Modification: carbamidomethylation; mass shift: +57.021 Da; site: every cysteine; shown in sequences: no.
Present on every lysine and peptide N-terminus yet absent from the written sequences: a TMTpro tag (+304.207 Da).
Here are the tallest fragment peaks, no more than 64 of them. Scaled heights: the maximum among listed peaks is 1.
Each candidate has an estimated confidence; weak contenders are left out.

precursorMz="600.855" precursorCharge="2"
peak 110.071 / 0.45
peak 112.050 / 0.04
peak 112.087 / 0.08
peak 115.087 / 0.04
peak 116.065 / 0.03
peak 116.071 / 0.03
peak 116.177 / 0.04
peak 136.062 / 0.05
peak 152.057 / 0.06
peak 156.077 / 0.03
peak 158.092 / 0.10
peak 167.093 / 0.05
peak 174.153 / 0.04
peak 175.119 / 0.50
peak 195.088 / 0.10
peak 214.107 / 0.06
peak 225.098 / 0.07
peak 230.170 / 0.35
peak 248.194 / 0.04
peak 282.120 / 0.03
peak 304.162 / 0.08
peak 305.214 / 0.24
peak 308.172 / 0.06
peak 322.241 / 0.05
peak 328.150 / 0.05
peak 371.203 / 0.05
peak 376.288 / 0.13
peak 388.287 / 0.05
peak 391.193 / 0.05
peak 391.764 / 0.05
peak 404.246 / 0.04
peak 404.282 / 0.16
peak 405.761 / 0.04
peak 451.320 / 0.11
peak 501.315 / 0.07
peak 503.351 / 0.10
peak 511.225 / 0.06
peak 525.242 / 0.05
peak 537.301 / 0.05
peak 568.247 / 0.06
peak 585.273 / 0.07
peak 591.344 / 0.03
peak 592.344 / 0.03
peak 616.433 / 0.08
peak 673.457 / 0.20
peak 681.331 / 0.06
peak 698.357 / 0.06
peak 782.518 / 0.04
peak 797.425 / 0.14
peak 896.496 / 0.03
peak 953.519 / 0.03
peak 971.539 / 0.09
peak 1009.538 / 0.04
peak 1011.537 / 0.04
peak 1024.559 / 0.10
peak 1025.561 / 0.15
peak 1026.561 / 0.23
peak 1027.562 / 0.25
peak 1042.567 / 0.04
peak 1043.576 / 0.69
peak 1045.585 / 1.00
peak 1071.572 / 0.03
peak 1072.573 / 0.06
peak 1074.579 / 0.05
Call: VVLGHSER (99%)
Monoisotopic mass: 1199.6947 Da
Intensity explained: 38%
Bond coverage: 7 of 7
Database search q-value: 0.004
Measured neutral mass: 1199.695 Da
Specificity: one end was not made by the enzyme
Order taken from the database: none
Fragment ions: 175.119 y1 | 304.162 y2 | 391.193 y3 | 585.273 y5 | 698.357 y6 | 797.425 y7 | 404.282 b1 | 503.351 b2 | 616.433 b3 | 673.457 b4 | 405.761 b5++ | 158.092 y1-NH3 | 511.225 y4-NH3 | 568.247 y5-NH3 | 681.331 y6-NH3 | 376.288 a1 | 592.344 p-NH3++ | 282.120 GHS internal | 308.172 LGH internal | 110.071 immonium H | 112.087 immonium R-NH3 | 305.214 tag ion

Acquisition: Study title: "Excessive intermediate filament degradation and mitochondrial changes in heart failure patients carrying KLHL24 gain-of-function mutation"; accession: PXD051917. The biological material was derived from Homo sapiens. The peptides result from digestion with trypsin. The instrument was Orbitrap Exploris 480, and the fragmentation method was HCD.